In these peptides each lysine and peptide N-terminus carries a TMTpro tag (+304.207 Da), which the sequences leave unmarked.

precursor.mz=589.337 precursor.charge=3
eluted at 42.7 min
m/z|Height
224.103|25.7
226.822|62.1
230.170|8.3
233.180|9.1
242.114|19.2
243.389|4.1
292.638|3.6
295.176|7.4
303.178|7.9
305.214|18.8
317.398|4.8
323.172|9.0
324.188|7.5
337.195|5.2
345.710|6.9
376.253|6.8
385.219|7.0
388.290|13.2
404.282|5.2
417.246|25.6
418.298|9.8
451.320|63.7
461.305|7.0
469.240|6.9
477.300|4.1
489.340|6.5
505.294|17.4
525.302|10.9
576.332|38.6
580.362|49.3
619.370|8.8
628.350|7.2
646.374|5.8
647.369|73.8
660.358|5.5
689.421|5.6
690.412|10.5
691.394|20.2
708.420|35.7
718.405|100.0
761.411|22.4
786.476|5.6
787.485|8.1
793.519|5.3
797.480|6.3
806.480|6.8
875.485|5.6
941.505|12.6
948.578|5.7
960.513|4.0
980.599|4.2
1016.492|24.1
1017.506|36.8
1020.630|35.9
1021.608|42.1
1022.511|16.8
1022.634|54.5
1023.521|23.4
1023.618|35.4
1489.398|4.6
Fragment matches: y1 = 451.320, y2 = 580.362, y3 = 708.420, b1 = 376.253, b2 = 505.294, b3 = 576.332, b4 = 647.369, b5 = 718.405, y3-H2O = 690.412, y3-NH3 = 691.394, y3-H2O^2 = 345.710, b8-H2O = 941.505, a2 = 477.300, a4 = 619.370, PGS-H2O internal = 224.103, PGS internal = 242.114, PGSVQ internal = 469.240, intact tag = 305.214
Ranked matches:
* AEAAAPGSVQEK, probability 99%
Formula: C64[13C]14H130N16[15N]4O25; Explained intensity: 47%; Protein match: Bdellovibrio beta-sandwich domain-containing protein (Bd2907, Q6MJ76); Protein's organism: Bdellovibrio bacteriovorus

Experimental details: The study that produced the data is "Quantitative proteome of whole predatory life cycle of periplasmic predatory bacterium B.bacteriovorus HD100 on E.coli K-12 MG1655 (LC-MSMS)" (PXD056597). Species: Bdellovibrio bacteriovorus HD100. Conditions of this sample: strain: HD100 and K-12 MG1655; material: cell pellet; genotype: wild type; medium: Ca/HEPES buffer. Protease used: trypsin. Acquisition was done on Orbitrap Fusion Lumos.